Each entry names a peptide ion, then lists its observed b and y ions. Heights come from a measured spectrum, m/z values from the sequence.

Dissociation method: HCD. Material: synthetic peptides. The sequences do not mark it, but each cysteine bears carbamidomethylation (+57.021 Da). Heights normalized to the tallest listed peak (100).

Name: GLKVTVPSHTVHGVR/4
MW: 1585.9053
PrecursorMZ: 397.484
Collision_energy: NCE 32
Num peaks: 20
171.113 8 b2
175.119 38 y1
234.638 11 y4++
269.152 10 y7+++
299.208 8 b3
330.514 58 y9+++
331.209 36 y3
397.219 87 y11+++
403.225 69 y7++
446.741 63 y8++
468.268 48 y4
495.267 100 y9++
499.324 71 b5
567.336 34 y5
595.325 6 y11++
598.392 12 b6
668.384 65 y6
805.443 10 y7
892.475 8 y8
989.528 4 y9

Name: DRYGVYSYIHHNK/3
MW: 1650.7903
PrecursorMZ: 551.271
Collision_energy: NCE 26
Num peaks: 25
147.113 24 y1
261.156 60 y2
268.140 37 y4++
324.682 27 y5++
377.680 5 b6++
398.215 51 y3
406.214 24 y6++
421.196 18 b7++
449.730 32 y7++
492.220 8 b4
531.262 31 y8++
535.274 100 y4
591.289 98 b5
627.799 30 b10++
648.358 72 y5
690.838 7 y11++
696.328 78 b11++
753.350 55 b12++
754.352 67 b6
811.421 32 y6
841.384 63 b7
898.453 41 y7
1004.447 70 b8
1117.531 31 b9
1254.590 6 b10

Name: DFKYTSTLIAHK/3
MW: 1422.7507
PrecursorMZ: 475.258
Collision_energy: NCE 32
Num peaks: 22
147.113 13 y1
234.650 7 y4++
263.103 6 b2
284.172 51 y2
291.192 9 y5++
328.158 3 b5++
341.716 3 y6++
355.209 67 y3
385.232 2 y7++
391.198 5 b3
468.293 100 y4
517.287 5 y9++
554.261 12 b4
581.377 45 y5
655.309 15 b5
682.425 22 y6
742.341 10 b6
769.457 10 y7
843.388 14 b7
870.504 6 y8
956.472 4 b8
1033.568 3 y9

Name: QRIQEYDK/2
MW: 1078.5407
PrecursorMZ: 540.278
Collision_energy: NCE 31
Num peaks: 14
147.113 77 y1
262.140 62 y2
285.167 13 b2
328.180 9 b5++
398.251 5 b3
425.203 29 y3
467.225 6 b7++
526.310 24 b4
554.246 13 y4
655.352 74 b5
682.304 5 y5
795.388 10 y6
818.416 41 b6
933.442 100 b7

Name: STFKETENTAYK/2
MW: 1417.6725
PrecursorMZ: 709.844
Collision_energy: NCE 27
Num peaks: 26
147.113 21 y1
189.087 14 b2
310.176 42 y2
336.155 3 b3
381.213 12 y3
464.250 7 b4
469.217 1 b8++
482.261 7 y4
519.741 9 b9++
542.269 39 y9++
555.259 2 b10++
593.293 20 b5
596.304 13 y5
615.804 74 y10++
666.328 15 y11++
694.341 6 b6
725.346 13 y6
823.383 8 b7
826.394 51 y7
937.426 19 b8
955.437 100 y8
1038.474 4 b9
1083.532 37 y9
1109.511 18 b10
1230.600 16 y10
1272.574 8 b11

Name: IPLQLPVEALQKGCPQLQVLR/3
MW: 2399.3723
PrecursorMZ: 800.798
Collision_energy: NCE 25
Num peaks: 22
175.119 8 y1
211.144 20 b2
288.203 4 y2
324.228 10 b3
427.266 3 y7++
452.287 28 b4
515.330 3 y4
565.371 23 b5
599.840 8 y10++
663.869 3 y11++
755.930 9 y13++
774.434 11 b14++
820.451 5 y14++
853.525 16 y7
890.535 4 b8
918.512 100 y16++
961.572 5 b9
975.054 26 y17++
1013.556 32 y8
1070.578 20 y9
1095.625 22 y19++
1202.714 5 b11

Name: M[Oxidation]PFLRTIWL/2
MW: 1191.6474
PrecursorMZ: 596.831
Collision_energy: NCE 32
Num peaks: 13
132.102 41 y1
245.095 18 b2
318.181 56 y2
381.702 19 b6++
392.164 17 b3
438.244 23 b7++
523.313 17 y8++
531.284 24 b8++
688.414 21 y5
801.498 57 y6
875.481 96 b7
948.567 100 y7
1045.619 81 y8

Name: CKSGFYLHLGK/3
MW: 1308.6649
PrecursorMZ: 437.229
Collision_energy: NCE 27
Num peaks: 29
147.113 17 y1
204.134 32 y2
227.642 43 y4++
284.184 23 y5++
289.133 17 b2
290.631 4 b5++
317.218 55 y3
365.716 21 y6++
372.163 8 b6++
376.165 5 b3
428.705 2 b7++
433.186 8 b4
439.250 21 y7++
454.277 100 y4
467.761 18 y8++
497.234 29 b8++
511.277 60 y9++
553.776 7 b9++
567.361 64 y5
575.324 12 y10++
580.255 36 b5
582.287 13 b10++
730.425 32 y6
743.318 33 b6
856.402 16 b7
877.493 4 y7
934.515 2 y8
993.461 1 b8
1021.547 2 y9